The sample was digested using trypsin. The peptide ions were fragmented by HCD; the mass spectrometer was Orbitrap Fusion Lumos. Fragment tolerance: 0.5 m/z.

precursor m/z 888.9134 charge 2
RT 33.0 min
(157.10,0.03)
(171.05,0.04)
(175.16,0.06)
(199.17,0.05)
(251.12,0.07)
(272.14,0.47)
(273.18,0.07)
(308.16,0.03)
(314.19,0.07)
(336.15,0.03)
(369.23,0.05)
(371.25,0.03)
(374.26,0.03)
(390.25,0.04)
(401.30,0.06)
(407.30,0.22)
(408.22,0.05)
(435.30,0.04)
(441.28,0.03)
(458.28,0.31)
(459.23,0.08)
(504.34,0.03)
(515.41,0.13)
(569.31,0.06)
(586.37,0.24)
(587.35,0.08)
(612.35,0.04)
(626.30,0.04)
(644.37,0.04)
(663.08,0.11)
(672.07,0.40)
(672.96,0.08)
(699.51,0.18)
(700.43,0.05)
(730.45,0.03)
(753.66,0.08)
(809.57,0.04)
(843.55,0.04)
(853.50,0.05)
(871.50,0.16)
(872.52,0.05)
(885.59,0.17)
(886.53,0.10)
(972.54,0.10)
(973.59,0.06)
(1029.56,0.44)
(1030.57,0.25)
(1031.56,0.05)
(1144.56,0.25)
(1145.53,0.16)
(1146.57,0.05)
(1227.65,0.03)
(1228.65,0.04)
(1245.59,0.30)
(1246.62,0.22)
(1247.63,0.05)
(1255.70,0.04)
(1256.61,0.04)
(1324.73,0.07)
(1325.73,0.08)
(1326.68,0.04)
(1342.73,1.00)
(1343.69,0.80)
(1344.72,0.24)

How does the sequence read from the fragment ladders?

The precursor ion at m/z 888.9134 carries charge 2+, so its neutral mass is 1775.812 Da.

Stepping through the y ions from the C-terminus, beginning from water plus a proton (19.018):
y1 175.16: +156.14 = R
y3 401.30: +226.14 = a gap, perhaps E + P, or L/I + L/I
y4 458.28: +56.98 = G
y5 586.37: +128.09 = K/Q
y6 699.51: +113.14 = L/I
y7 885.59: +186.08 = W
y8 972.54: +86.95 = S
y9 1029.56: +57.02 = G
y10 1144.56: +115.00 = D
y11 1245.59: +101.03 = T
y12 1342.73: +97.14 = P
Intact peptide (MH+) less the final y ion: 434.09 = a gap that this step does not resolve

b series | from N-terminus | start H+ (1.007):
b? 157.10: +156.09 = a gap, perhaps R, or G + V
b? 272.14: +115.04 = D
b? 435.30: +163.16 = Y

Together the steps give <156.09>DYPTDGSWL(K/Q)G<226.14>R, with each open stretch written as its mass. Read L as L or I.

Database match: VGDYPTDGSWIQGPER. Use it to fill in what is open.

156.09 = VG (calculated 156.090)
226.14 = PE (calculated 226.095)
Total: 1775.811 Da calculated, 1775.812 Da from the precursor.

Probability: 0.99
Labelled peaks: b2 at 157.10, y1 at 175.16, b3 at 272.14, y3 at 401.30, a4 at 407.30, b4 at 435.30, y4-NH3 at 441.28, y4 at 458.28, y4 isotope at 459.23, a5 at 504.34, y9^2 at 515.41, y5-NH3 at 569.31, y5 at 586.37, y5 isotope at 587.35, y12-H2O^2 at 663.08, y12^2 at 672.07, y6 at 699.51, y6 isotope at 700.43, b7-H2O at 730.45, y13^2 at 753.66, y7 at 885.59, y7 isotope at 886.53, y8 at 972.54, y8 isotope at 973.59, y9 at 1029.56, y9 isotope at 1030.57, y10 at 1144.56, y10 isotope at 1145.53, y11-H2O at 1227.65, y11-NH3 at 1228.65, y11 at 1245.59, y11 isotope at 1246.62, y12-H2O at 1324.73, y12-NH3 at 1325.73, y12-NH3 isotope at 1326.68, y12 at 1342.73, y12 isotope at 1343.69